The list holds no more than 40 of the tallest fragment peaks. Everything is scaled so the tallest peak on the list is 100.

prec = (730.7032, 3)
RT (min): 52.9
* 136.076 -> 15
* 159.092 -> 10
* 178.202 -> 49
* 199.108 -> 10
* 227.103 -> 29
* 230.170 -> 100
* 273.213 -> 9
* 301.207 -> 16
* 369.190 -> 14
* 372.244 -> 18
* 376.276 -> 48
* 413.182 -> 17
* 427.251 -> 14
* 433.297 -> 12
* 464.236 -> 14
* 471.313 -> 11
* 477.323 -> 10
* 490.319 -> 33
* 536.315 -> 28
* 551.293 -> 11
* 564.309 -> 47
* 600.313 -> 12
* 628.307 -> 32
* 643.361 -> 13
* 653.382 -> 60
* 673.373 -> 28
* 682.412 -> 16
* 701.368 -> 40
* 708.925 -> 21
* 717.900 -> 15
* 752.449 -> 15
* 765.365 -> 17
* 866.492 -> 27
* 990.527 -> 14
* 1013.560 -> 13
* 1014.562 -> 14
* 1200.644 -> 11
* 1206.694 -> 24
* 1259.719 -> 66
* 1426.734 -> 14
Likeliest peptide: [TMT6plex]-M[Oxidation]NHHPEWFNVYNK[TMT6plex]
Certainty: 99%
Precursor mass error: -0.2 ppm | Share of listed intensity explained: 52% | Backbone bonds with an ion: 8 of 12 | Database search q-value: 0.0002 | Protein match: Pterin-4-alpha-carbinolamine dehydratase 2 (Pcbd2, Q9CZL5) | Position in protein: 93-105 | Observed mass: 2189.088 Da | Order not shown by the fragments: M1-H3, P5-W7
Marked peaks: 376.276 y(1) +K[TMT6plex], 490.319 y(2) +N, 653.382 y(3) +Y, 752.449 y(4) +V, 866.492 y(5) +N, 1013.560 y(6) +F, 628.307 b(3) +[TMT6plex]-M[Oxidation]NH, 765.365 b(4) +H, 427.251 b(2)-64, 564.309 b(3)-64, 701.368 b(4)-64, 413.182 internal-PEW, 136.076 immonium Y, 159.092 immonium W, 230.170 whole tag, 1014.562 y(6) 13C

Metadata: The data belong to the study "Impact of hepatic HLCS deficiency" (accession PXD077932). Organism: Mus musculus. Digestion was done with trypsin. These are HCD spectra acquired on Orbitrap Fusion Lumos.